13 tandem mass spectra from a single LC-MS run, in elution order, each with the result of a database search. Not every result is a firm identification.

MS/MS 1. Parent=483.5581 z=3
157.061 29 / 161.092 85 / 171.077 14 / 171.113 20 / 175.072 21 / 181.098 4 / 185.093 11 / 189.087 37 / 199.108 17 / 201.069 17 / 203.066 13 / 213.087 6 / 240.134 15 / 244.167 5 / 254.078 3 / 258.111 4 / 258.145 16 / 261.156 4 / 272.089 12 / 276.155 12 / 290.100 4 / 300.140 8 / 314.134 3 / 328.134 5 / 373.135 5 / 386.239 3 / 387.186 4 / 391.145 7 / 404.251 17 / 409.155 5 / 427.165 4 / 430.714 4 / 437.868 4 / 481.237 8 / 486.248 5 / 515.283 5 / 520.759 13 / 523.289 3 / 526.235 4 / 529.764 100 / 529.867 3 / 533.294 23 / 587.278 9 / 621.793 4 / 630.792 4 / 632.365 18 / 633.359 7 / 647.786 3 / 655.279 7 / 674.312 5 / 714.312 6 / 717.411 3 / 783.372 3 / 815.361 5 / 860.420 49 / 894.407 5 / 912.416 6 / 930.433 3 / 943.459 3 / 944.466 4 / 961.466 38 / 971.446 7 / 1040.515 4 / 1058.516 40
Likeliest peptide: TSSDPTC[+125.0477]VEKEK (confidence 0.90)
Precursor neutral mass: 1447.652 Da
Fragment assignments: y2 276.155, y3 404.251, y4 533.294, y5 632.365, y6 860.420, y6^2 430.714, y7 961.466, y7^2 481.237, y8 1058.516, y8^2 529.764, y9^2 587.278, y10^2 630.792, y11^2 674.312, b2 189.087, b4 391.145, y2-H2O 258.145, y3-H2O 386.239, y4-H2O 515.283, y7-H2O 943.459, y8-H2O 1040.515, y8-H2O^2 520.759, y10-H2O^2 621.793, b2-H2O 171.077, b3-H2O 258.111, b4-H2O 373.135, a2 161.092, internal-SS-H2O 157.061, internal-PT-CO 171.113, internal-SS 175.072, internal-PT-H2O 181.098, internal-DP-CO 185.093, internal-PT 199.108, internal-SD 203.066, internal-DP 213.087, internal-SSD-H2O 272.089, internal-SSD 290.100, internal-C[+125.0477]V-CO 300.140, internal-DPT 314.134, internal-C[+125.0477]V 328.134, internal-EKE 387.186, internal-PTC[+125.0477]-H2O 409.155, internal-PTC[+125.0477] 427.165, internal-PTC[+125.0477]V 526.235, internal-PTC[+125.0477]VE 655.279, internal-PTC[+125.0477]VEK 783.372

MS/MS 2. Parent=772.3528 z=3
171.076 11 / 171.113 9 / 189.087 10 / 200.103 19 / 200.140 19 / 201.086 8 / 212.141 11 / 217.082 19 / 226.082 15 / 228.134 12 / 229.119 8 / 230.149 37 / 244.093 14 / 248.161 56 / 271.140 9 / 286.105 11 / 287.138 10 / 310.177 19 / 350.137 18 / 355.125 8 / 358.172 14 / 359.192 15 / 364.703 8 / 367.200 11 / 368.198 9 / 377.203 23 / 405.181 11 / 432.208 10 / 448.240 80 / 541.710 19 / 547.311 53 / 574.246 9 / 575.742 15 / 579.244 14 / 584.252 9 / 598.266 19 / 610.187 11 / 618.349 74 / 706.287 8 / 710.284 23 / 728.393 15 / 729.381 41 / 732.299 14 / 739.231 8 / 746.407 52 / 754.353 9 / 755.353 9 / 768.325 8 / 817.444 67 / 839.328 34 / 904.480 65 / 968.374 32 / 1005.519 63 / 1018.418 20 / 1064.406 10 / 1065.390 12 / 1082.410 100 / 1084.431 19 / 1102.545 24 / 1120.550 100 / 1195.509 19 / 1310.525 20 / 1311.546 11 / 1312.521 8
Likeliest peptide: TKSDM[Oxidation]MEENIDTSAQAVAETK (confidence 0.95)
Intensity explained: 84%
Precursor neutral mass: 2314.037 Da
Fragment assignments: y2 248.161, y3 377.203, y4 448.240, y5 547.311, y6 618.349, y7 746.407, y8 817.444, y9 904.480, y10 1005.519, y11 1120.550, b2 230.149, b4 432.208, b5 579.244, b6 710.284, b7 839.328, b8 968.374, b9 1082.410, b9^2 541.710, b10 1195.509, b11 1310.525, b12^2 706.287, y3-H2O 359.192, y7-H2O 728.393, y7-NH3 729.381, y7-H2O^2 364.703, y11-H2O 1102.545, b2-H2O 212.141, b9-CH4SO 1018.418, b9-H2O 1064.406, b9-NH3 1065.390, internal-TS-H2O 171.076, internal-AV 171.113, internal-TS 189.087, internal-AQ 200.103, internal-NI-CO 200.140, internal-AE 201.086, internal-DT 217.082, internal-EN-H2O 226.082, internal-NI 228.134, internal-ID 229.119, internal-EN 244.093, internal-AQA 271.140, internal-SAQA 358.172

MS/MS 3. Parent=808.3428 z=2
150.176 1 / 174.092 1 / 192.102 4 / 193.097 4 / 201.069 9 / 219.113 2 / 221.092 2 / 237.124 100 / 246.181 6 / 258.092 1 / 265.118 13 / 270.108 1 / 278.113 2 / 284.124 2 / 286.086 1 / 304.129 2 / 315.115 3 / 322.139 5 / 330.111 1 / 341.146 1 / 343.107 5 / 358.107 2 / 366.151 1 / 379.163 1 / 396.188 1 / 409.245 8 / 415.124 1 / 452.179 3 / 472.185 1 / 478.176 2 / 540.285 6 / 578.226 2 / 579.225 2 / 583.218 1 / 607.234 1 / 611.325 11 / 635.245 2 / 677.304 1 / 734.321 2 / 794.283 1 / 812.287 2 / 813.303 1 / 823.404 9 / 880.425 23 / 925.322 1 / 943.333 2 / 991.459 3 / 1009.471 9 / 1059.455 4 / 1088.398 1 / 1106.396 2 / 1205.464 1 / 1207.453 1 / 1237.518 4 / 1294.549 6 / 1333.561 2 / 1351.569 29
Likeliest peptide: TYGGC[+125.0477]EGPDAMYVK (confidence 0.90)
Precursor neutral mass: 1614.671 Da
Fragment assignments: y2 246.181, y3 409.245, y4 540.285, y5 611.325, y7 823.404, y8 880.425, y9 1009.471, y10 1237.518, y11 1294.549, y12 1351.569, b2 265.118, b3 322.139, b4 379.163, b11 1207.453, y9-H2O 991.459, y12-H2O 1333.561, b3-H2O 304.129, a2 237.124, internal-YG-CO 193.097, internal-YG 221.092, internal-GC[+125.0477]-CO 258.092, internal-GPD 270.108, internal-YGG 278.113, internal-EGP 284.124, internal-GC[+125.0477] 286.086, internal-C[+125.0477]E-CO 330.111, internal-GPDA 341.146, internal-GGC[+125.0477] 343.107, internal-C[+125.0477]E 358.107, internal-AMY 366.151, internal-PDAMY 578.226

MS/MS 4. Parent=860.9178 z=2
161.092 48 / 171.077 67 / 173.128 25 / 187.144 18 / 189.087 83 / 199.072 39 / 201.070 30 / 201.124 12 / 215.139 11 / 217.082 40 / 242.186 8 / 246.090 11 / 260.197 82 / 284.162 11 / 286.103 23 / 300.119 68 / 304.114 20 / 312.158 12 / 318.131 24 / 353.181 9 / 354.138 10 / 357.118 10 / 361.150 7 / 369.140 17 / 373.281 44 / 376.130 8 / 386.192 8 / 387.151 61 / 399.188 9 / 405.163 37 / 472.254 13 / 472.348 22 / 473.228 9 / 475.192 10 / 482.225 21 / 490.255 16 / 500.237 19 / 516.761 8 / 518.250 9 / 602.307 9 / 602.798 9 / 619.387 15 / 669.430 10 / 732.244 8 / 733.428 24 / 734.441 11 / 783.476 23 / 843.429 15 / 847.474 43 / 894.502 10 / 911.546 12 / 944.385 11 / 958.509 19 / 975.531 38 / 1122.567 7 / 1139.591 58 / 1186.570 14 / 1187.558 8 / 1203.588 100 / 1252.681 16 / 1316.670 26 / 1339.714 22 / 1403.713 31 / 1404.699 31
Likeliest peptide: TSESLC[+125.0477]QNNM[+15.9949]VILK (confidence 0.90)
Precursor neutral mass: 1719.821 Da
Fragment assignments: y2 260.197, y3 373.281, y4 472.348, y5 619.387, y6 733.428, y7 847.474, y8 975.531, y9 1203.588, y10 1316.670, y11 1403.713, b2 189.087, b3 318.131, b4 405.163, b5 518.250, y2-H2O 242.186, y6-CH4SO 669.430, y7-CH4SO 783.476, y8-NH3 958.509, y9-CH4SO 1139.591, y9-NH3 1186.570, y10-CH4SO 1252.681, y11-CH4SO 1339.714, b2-H2O 171.077, b3-H2O 300.119, b4-H2O 387.151, b5-H2O 500.237, a2 161.092, a5 490.255, internal-SL-CO 173.128, internal-SE-H2O 199.072, internal-SL 201.124, internal-SE 217.082, internal-SES-H2O 286.103, internal-SES 304.114, internal-NNM[+15.9949] 376.130

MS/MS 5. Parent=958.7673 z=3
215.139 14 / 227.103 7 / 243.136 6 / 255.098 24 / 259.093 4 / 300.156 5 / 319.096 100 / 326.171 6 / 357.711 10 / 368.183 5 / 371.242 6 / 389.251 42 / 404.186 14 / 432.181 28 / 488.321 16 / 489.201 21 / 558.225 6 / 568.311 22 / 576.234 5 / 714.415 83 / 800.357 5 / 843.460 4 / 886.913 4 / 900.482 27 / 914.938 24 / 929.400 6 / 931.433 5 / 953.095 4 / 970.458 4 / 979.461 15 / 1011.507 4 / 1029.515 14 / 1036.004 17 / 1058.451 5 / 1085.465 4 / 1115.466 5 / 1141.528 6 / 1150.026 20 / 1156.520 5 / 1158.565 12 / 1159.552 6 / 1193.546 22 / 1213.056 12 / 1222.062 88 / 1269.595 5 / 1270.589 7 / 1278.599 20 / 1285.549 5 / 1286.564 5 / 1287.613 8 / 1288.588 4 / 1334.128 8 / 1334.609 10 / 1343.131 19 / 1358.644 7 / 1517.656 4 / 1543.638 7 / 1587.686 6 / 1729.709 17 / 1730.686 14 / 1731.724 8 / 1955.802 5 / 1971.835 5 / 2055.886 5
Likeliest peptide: [+42.0106]-M[+15.9949]ELGSC[+125.0477]LEGGREAAEEEGEPEVK[+114.0429]K (confidence 0.85)
Precursor neutral mass: 2873.280 Da
Fragment assignments: y2 389.251, y3 488.321, y5 714.415, y5^2 357.711, y6 843.460, y7 900.482, y8 1029.515, y9 1158.565, y10 1287.613, y11 1358.644, y16^2 914.938, y17^2 979.461, y18^2 1036.004, y19^2 1150.026, y20^2 1193.546, y21^2 1222.062, y22^2 1278.599, y23^2 1343.131, b2 319.096, b3 432.181, b4 489.201, b5 576.234, b14 1587.686, y2-H2O 371.242, y8-H2O 1011.507, y9-NH3 1141.528, y10-H2O 1269.595, y10-NH3 1270.589, y17-H2O^2 970.458, y21-H2O^2 1213.056, y23-H2O^2 1334.128, y23-NH3^2 1334.609, b2-CH4SO 255.098, b3-CH4SO 368.183, b5-H2O 558.225, a3 404.186, precursor-NH3^3 953.095, internal-EL-CO 215.139, internal-EP 227.103, internal-EL 243.136, internal-EE 259.093, internal-ELG 300.156, internal-PEV 326.171, internal-PEVK[+114.0429] 568.311

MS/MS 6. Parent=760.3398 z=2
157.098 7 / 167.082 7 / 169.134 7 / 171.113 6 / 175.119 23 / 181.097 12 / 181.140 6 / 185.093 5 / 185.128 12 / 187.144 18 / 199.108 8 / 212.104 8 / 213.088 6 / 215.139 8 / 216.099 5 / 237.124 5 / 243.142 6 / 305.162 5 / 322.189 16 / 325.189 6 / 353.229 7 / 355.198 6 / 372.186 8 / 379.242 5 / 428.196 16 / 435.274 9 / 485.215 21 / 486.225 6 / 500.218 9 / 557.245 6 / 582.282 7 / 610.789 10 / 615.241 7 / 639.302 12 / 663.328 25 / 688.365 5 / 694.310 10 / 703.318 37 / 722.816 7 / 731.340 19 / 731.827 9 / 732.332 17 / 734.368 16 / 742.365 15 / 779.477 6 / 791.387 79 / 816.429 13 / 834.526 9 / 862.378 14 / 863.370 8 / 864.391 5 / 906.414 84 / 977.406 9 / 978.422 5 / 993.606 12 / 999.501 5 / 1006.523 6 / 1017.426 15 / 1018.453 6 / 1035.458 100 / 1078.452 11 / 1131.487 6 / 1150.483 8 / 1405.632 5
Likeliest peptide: [-17.0265]-QMK[+114.0429]EDGAC[+125.0477]LFR (confidence 0.90)
Precursor neutral mass: 1518.665 Da
Fragment assignments: y1 175.119, y2 322.189, y3 435.274, y4 663.328, y5 734.368, y6 791.387, y7 906.414, y8 1035.458, y9^2 639.302, b3 485.215, y2-NH3 305.162, internal-K[+114.0429]E 372.186

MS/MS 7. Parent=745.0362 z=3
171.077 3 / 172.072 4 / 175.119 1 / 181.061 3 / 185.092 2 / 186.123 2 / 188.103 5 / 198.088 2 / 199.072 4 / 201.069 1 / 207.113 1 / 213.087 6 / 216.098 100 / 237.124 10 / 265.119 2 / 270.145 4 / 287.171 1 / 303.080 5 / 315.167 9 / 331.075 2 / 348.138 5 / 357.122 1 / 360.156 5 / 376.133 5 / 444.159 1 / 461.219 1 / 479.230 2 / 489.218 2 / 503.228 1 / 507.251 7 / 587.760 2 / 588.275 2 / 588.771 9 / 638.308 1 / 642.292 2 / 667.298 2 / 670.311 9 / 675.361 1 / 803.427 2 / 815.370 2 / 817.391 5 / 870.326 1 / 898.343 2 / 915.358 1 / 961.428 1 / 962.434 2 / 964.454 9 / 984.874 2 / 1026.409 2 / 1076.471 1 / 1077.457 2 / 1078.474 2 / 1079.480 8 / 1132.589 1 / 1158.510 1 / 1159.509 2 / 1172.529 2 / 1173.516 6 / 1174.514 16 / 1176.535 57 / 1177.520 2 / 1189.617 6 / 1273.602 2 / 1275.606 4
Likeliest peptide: C[+125.0477]FIVGADNVGSK[+114.0429]QMQQIR (confidence 0.90)
Precursor neutral mass: 2232.087 Da
Fragment assignments: y1 175.119, y5 675.361, y6 803.427, y8 1132.589, y9 1189.617, b2 376.133, b3 489.218, a1 201.069, a2 348.138, a3 461.219

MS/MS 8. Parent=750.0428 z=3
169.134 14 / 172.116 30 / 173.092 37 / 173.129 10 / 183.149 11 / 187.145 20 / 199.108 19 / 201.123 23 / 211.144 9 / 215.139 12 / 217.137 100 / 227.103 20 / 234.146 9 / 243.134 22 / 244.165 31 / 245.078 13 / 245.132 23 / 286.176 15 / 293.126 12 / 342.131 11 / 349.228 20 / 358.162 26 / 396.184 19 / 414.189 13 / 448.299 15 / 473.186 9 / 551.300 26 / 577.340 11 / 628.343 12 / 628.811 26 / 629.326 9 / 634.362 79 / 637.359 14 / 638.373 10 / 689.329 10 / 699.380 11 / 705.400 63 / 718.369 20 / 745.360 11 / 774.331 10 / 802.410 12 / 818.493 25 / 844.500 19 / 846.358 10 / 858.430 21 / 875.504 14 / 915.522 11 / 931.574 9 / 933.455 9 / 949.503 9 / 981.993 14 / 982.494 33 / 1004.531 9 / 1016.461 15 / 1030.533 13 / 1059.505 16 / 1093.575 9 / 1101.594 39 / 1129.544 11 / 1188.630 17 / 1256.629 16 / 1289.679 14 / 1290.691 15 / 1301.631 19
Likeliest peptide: MLEDLEDLTSPEEFK[GG]LPK (confidence 0.60); MLEDLEDLTSPEEFKLPK[GG] (confidence 0.30)
The peaks do not settle the modification site.
Precursor neutral mass: 2247.107 Da
Fragment assignments, assuming the first: y2 244.165, y6 875.504, y7 1004.531, y8 1101.594, y8^2 551.300, y9 1188.630, y10 1289.679, b2 245.132, b7 846.358, a2 217.137, internal-LED 358.162, internal-DLED 473.186, y10 isotope 1290.691

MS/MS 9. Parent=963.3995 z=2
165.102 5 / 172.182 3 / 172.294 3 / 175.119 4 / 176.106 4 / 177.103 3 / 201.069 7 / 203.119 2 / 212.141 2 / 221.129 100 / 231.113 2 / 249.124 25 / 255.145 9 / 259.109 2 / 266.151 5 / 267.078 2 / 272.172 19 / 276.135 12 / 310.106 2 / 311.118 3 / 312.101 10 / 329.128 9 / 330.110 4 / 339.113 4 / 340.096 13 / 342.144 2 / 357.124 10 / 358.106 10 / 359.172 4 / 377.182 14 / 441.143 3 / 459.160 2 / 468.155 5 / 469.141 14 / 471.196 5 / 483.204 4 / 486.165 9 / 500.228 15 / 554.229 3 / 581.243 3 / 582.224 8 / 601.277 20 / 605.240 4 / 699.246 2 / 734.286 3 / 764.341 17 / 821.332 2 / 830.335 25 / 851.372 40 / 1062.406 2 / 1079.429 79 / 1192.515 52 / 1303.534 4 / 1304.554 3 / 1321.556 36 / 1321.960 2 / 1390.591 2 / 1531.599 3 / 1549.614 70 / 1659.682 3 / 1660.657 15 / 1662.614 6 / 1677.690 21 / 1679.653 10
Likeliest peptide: TFQC[+125.0477]ELC[+125.0477]SYTC[+125.0477]PR (confidence 0.90)
Precursor neutral mass: 1924.784 Da
Fragment assignments: y1 175.119, y2 272.172, y3 500.228, y4 601.277, y5 764.341, y6 851.372, y7 1079.429, y8 1192.515, y9 1321.556, y10 1549.614, b2 249.124, b3 377.182, b4 605.240, b5 734.286, y2-NH3 255.145, y3-NH3 483.204, y7-NH3 1062.406, y10-H2O 1531.599, y11-NH3 1660.657, b2-H2O 231.113, b3-H2O 359.172, b6-NH3 830.335, a2 221.129, internal-FQ 276.135, internal-TC[+125.0477]-H2O 312.101, internal-QC[+125.0477]-CO 329.128, internal-TC[+125.0477] 330.110, internal-C[+125.0477]E-H2O 340.096, internal-QC[+125.0477] 357.124, internal-C[+125.0477]E 358.106, internal-QC[+125.0477]E-H2O 468.155, internal-QC[+125.0477]E 486.165, internal-C[+125.0477]ELC[+125.0477] 699.246

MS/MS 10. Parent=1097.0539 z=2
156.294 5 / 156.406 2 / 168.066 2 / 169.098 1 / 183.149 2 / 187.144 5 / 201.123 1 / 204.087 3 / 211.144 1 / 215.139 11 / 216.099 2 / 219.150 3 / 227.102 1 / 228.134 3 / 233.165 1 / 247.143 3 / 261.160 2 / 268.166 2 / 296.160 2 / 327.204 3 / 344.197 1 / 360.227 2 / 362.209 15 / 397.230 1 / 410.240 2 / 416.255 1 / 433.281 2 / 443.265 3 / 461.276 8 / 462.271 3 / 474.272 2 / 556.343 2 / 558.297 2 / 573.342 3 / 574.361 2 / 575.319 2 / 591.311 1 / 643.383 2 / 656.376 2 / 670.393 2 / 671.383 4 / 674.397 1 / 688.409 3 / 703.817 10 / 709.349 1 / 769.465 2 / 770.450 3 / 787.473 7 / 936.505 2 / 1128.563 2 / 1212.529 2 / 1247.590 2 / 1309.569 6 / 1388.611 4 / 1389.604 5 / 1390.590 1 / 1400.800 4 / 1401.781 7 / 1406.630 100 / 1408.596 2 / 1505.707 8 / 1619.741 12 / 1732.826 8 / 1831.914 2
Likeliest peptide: TLFVLNVPPYC[+125.0477]TEESLSR (confidence 0.90)
Precursor neutral mass: 2192.093 Da
Fragment assignments: y4 462.271, y5 591.311, y9 1212.529, y10 1309.569, y11 1406.630, y11^2 703.817, y12 1505.707, y13 1619.741, y14 1732.826, y15 1831.914, b2 215.139, b3 362.209, b4 461.276, b5 574.361, b6 688.409, b7 787.473, y11-H2O 1388.611, y11-NH3 1389.604, b3-H2O 344.197, b4-H2O 443.265, b6-H2O 670.393, b6-NH3 671.383, b7-H2O 769.465, b7-NH3 770.450, a2 187.144, a4 433.281, internal-SL 201.123, internal-FV-CO 219.150, internal-LN 228.134, internal-LF-CO 233.165, internal-FV 247.143, internal-LF 261.160, internal-VLN 327.204, internal-LFV 360.227, internal-FVLN 474.272

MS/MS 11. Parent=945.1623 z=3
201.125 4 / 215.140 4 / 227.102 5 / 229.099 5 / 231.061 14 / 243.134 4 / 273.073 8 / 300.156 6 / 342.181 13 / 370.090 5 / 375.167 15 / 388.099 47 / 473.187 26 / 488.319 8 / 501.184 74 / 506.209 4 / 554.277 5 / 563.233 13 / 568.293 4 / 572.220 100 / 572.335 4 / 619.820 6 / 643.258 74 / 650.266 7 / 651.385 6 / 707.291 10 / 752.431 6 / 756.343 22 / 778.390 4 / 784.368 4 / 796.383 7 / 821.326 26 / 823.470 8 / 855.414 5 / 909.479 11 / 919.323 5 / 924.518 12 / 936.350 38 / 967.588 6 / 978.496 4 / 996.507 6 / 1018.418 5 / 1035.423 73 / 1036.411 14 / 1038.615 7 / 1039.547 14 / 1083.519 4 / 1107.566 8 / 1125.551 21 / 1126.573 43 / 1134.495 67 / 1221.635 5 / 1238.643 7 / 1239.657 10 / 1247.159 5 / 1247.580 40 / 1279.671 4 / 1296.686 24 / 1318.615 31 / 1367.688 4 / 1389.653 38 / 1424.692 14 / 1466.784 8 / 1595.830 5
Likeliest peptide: MPIPELDLSELEGLGLSDTATYK[GG]VK (confidence 0.99)
Intensity explained: 24%
Precursor neutral mass: 2832.465 Da
Fragment assignments: y3 488.319, y4 651.385, y5 752.431, y6 823.470, y7 924.518, y8 1039.547, y9 1126.573, y10 1239.657, y11 1296.686, y13 1466.784, y14 1595.830, b2 229.099, b3 342.181, b7 796.383, b8 909.479, b9 996.507, b10 1125.551, b11 1238.643, b12 1367.688, b13 1424.692, y10-H2O 1221.635, y11-NH3 1279.671, b7-H2O 778.390, b9-H2O 978.496, internal-LEG 300.156

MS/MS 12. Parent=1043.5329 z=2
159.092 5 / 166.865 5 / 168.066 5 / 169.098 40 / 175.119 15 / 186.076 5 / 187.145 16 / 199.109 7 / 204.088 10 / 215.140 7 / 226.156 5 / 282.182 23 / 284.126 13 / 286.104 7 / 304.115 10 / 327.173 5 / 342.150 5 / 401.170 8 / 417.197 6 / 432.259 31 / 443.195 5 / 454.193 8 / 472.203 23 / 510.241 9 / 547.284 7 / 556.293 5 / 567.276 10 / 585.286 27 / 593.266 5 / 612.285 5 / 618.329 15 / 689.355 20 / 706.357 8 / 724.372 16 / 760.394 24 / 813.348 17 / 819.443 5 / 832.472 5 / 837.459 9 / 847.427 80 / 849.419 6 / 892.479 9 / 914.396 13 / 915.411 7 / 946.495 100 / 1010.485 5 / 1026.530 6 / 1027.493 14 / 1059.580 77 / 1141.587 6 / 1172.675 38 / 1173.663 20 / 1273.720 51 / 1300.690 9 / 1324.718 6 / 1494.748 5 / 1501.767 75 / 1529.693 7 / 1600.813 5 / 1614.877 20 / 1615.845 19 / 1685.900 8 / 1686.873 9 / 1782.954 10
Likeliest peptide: TSDPALC[+125.0477]TLIVSAAADSAVR (confidence 0.90)
Precursor neutral mass: 2085.051 Da
Fragment assignments: y1 175.119, y4 432.259, y5 547.284, y6 618.329, y7 689.355, y8 760.394, y9 847.427, y10 946.495, y11 1059.580, y12 1172.675, y13 1273.720, y14 1501.767, y15 1614.877, y16 1685.900, y17 1782.954, b3 304.115, b4 401.170, b5 472.203, b6 585.286, b7 813.348, b8 914.396, b9 1027.493, b3-H2O 286.104, b5-H2O 454.193, b6-H2O 567.276, internal-PA 169.098, internal-TL-CO 187.145, internal-TL 215.140, internal-PAL 282.182, internal-DPA 284.126, internal-LC[+125.0477] 342.150, internal-LC[+125.0477]T 443.195, internal-PALC[+125.0477] 510.241, internal-PALC[+125.0477]TL 724.372

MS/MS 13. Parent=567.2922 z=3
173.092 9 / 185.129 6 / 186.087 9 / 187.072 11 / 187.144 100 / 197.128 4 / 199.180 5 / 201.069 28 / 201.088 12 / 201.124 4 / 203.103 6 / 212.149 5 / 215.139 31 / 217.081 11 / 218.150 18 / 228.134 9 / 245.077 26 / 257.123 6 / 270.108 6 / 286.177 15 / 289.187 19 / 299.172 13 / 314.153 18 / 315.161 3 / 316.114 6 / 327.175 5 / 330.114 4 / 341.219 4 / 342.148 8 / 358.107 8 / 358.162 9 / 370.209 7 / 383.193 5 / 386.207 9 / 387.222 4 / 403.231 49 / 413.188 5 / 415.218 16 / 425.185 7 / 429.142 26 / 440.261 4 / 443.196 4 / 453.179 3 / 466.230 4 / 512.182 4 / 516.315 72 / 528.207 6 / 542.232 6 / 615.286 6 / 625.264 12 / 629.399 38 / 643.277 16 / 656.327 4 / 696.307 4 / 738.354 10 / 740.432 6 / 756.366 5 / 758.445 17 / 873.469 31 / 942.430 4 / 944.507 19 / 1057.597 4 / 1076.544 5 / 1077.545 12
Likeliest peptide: TIAEC[+125.0477]LADELINAAK (confidence 0.90)
Precursor neutral mass: 1698.855 Da
Fragment assignments: y2 218.150, y3 289.187, y4 403.231, y5 516.315, y6 629.399, y7 758.445, y8 873.469, y9 944.507, y10 1057.597, b2 215.139, b3 286.177, b4 415.218, b5 643.277, b6 756.366, b8 942.430, y2-NH3 201.124, y4-NH3 386.207, y7-H2O 740.432, b2-H2O 197.128, b5-H2O 625.264, b6-H2O 738.354, a2 187.144, a4 387.222, a5 615.286, internal-AE-CO 173.092, internal-IA 185.129, internal-NA 186.087, internal-AD 187.072, internal-AE 201.088, internal-DE-CO 217.081, internal-IN 228.134, internal-DE 245.077, internal-NAA 257.123, internal-INA 299.172, internal-C[+125.0477]L-CO 314.153, internal-ADE 316.114, internal-EC[+125.0477]-CO 330.114, internal-LIN 341.219, internal-C[+125.0477]L 342.148, internal-EC[+125.0477] 358.107, internal-DEL 358.162, internal-INAA 370.209, internal-C[+125.0477]LA 413.188, internal-AEC[+125.0477] 429.142, internal-IAEC[+125.0477] 542.232

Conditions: organism=Homo sapiens. Recorded for this sample: strain: HAP1; material: cells; dose: 5 µM; time: 4 hours; extract: diGly (ubiquitin remnant) peptide enrichment. Digest: trypsin. Fragmentation was carried out by HCD, with Q Exactive Plus as the instrument.